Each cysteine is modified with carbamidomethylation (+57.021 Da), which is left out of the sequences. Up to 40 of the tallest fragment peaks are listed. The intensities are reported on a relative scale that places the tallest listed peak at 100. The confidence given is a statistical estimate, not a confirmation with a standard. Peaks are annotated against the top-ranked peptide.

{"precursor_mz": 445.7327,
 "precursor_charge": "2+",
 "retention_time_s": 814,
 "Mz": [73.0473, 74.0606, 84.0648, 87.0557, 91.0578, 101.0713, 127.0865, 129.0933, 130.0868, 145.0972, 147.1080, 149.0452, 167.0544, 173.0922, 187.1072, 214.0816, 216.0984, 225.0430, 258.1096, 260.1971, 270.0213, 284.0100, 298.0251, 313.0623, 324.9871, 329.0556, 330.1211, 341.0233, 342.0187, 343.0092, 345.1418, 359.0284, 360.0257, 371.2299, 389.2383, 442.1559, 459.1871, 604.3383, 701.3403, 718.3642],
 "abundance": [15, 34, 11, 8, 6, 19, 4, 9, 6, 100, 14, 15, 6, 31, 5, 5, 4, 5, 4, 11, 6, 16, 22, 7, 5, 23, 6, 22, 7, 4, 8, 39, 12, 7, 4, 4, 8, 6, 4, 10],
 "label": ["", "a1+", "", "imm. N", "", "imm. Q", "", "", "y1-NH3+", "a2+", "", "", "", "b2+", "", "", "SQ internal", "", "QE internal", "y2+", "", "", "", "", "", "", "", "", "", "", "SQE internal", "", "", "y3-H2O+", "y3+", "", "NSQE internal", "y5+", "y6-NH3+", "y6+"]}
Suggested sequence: TANSQELK
Certainty: 0.99
Modifications: none
Formula: C36H63N11O15
Calculated monoisotopic mass: 889.4505 Da
Precursor mass error: +0.4 ppm
Bond coverage: 4 of 7
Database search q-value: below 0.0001
Taxon: Streptococcus pneumoniae
Neutral mass: 889.451 Da

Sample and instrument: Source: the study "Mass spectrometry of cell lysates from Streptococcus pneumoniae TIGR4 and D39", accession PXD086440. Species in the dataset: Streptococcus pneumoniae TIGR4 and Streptococcus pneumoniae D39. Conditions of this sample: strain: D39; genotype: wild type; material: cell lysate; extract: size-exclusion fractions 4-5, >10 kDa, SDS-PAGE band. Cleavage enzyme: trypsin. Instrument = Q Exactive HF.